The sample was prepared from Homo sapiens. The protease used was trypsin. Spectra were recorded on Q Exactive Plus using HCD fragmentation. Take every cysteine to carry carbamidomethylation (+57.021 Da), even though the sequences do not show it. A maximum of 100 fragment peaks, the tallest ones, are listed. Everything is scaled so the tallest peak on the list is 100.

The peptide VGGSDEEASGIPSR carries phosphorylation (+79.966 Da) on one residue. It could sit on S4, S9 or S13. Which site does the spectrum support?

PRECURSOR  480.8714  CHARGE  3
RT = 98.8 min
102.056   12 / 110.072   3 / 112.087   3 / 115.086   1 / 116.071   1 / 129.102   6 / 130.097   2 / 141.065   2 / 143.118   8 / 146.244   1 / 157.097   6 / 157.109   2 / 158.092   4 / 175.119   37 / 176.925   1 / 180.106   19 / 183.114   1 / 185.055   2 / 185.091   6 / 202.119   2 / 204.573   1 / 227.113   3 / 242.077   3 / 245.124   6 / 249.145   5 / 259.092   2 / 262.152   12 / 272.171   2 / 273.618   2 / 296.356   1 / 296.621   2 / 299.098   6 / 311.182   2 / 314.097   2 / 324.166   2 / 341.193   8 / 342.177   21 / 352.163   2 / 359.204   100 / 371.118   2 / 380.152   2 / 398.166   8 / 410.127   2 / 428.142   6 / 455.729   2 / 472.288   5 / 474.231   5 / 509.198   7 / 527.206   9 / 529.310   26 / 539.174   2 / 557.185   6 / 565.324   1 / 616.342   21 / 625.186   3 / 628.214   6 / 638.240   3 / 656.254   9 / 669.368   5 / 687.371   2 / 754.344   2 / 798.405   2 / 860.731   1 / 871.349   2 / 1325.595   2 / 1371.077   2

The modification is assigned to S4: VGGS[+79.9663]DEEASGIPSR. With the modification on S4 there is a fit to y6 at 616.342 and b6 at 625.186; with it on S9 there is not. Judged by y3 at 359.204, y5 at 529.310 and y6 at 616.342, the fit is to S4 and not to S13.

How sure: 99%
Annotation:
y1: 175.119
y2: 262.152
y3: 359.204
y3++: 180.106
y4: 472.288
y5: 529.310
y6: 616.342
b2: 157.097
b6: 625.186
y1-H2O: 157.109
y1-NH3: 158.092
y2-NH3: 245.124
y3-H2O: 341.193
y3-NH3: 342.177
y7-H2O: 669.368
y8-H2O: 798.405
b5-H3PO4: 398.166
b6-H3PO4: 527.206
b7-H3PO4: 656.254
b10-H3PO4: 871.349
a2: 129.102
internal-PS: 185.091
internal-EE: 259.092
imm(E): 102.056
imm(R-NH3): 112.087